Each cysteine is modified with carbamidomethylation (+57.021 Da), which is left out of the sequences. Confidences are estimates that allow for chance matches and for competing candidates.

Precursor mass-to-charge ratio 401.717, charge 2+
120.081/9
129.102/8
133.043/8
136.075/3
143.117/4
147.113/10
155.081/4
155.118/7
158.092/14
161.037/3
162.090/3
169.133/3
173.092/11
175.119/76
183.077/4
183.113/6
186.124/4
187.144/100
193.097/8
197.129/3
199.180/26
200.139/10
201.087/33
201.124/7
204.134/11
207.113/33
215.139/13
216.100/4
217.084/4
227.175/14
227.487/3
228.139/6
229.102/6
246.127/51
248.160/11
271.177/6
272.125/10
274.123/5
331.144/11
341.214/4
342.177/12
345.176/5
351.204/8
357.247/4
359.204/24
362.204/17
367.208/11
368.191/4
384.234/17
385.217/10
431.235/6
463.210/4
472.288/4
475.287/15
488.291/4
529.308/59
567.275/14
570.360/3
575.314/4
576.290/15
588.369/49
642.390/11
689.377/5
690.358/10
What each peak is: 175.119 y1 +R, 359.204 y3 +PS, 472.288 y4 +I, 529.308 y5 +G, 642.390 y6 +L, 274.123 b2 +CL, 331.144 b3 +G, 158.092 y1-NH3, 342.177 y3-NH3, 133.043 a1, 246.127 a2
ID: CLGIPSR (0.98)
Mods: only the fixed ones
Theoretical neutral mass: 801.4167 Da
Intensity explained: 32%
Backbone bonds with an ion: 5 of 6
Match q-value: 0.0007
Source protein: Protein-glutamine gamma-glutamyltransferase E (TGM3, A6QP57)
Location: 285-291
Neutral mass: 801.419 Da
Residues the ladder does not order: P5-S6

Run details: Biological source: Bos taurus. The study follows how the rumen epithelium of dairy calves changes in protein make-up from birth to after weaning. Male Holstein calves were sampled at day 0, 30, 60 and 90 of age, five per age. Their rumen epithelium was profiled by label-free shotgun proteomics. Recorded for this sample: strain: Holstein; material: rumen epithelium. Digestion: trypsin. Fragmentation by HCD; spectra measured on Q Exactive HF.